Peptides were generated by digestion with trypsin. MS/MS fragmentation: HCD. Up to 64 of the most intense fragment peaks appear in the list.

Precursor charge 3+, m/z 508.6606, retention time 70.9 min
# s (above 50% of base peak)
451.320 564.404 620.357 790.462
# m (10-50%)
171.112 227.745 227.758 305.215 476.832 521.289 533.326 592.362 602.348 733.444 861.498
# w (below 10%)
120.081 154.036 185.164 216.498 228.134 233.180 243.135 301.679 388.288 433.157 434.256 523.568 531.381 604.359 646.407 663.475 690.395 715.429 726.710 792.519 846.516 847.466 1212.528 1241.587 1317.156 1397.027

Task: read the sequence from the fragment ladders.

Precursor at m/z 508.6606 and 3+, hence neutral mass 1522.960 Da.

Start at 19.018 (water plus a proton) and follow the y series from the C-terminus:
y1 451.320: +432.302 = K(+304.21)
y2 564.404: +113.084 = L/I
y3 663.475: +99.071 = V
Remainder from the last y ion to MH+: 860.49 = a gap, left open

b series from the N-terminal end, starting value H+ (1.007):
b1 434.256: +433.249 = E with the terminal +304.21
b2 521.289: +87.033 = S
b3 620.357: +99.068 = V
b4 733.444: +113.087 = L/I
b5 790.462: +57.018 = G
b6 861.498: +71.036 = A
End of the b ladder to MH+ - H2O: 644.46 = a gap, left open

Assigned peptide [TMTpro]-ESVLGAVLK[TMTpro], theoretical mass 1522.958 Da. The steps do not tell L from I, so the letters chosen there are not shown by the ladders.

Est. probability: 0.99
Peaks accounted for: 451.320 = y1; 564.404 = y2; 663.475 = y3; 434.256 = b1; 521.289 = b2; 620.357 = b3; 733.444 = b4; 790.462 = b5; 861.498 = b6; 602.348 = b3-H2O; 715.429 = b4-H2O; 592.362 = a3; 171.112 = int LG; 228.134 = int GAV; 305.215 = whole tag